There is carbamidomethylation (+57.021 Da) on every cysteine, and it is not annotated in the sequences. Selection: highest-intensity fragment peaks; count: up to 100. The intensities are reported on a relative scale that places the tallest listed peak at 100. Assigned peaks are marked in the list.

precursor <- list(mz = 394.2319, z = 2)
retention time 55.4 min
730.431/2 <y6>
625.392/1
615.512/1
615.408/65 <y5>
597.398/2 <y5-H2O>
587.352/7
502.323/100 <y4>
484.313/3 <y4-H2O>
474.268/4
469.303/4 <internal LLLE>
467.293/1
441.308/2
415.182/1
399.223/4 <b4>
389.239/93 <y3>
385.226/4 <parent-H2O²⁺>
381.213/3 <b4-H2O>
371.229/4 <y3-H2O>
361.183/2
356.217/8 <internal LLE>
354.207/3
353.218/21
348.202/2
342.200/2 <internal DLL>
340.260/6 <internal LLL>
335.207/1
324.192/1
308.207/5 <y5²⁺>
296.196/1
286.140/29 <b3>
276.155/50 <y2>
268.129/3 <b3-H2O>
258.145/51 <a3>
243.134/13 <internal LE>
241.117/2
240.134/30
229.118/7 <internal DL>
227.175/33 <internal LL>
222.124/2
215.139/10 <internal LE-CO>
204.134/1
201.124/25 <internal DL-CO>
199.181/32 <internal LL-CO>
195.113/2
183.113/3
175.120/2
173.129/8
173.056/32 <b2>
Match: GDLLLEK
Conf.: confident
Modifications: none
Formula: C35H62N8O12
Precursor mass error: +0.7 ppm
Explained intensity: 86%
Bonds covered: 5 of 6
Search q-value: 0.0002
Protein: Acetyl-CoA carboxylase biotin carboxylase subunit (accC, A0A7C5L4H4)
Protein's organism: Aquifex aeolicus
Precursor neutral mass: 786.449 Da

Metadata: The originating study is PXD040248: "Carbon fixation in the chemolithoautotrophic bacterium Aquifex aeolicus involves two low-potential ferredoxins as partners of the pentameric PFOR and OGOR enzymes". The sample material stems from Aquifex aeolicus. Proteolysis: trypsin. The mass spectrometer used was Q Exactive, with HCD as the fragmentation method.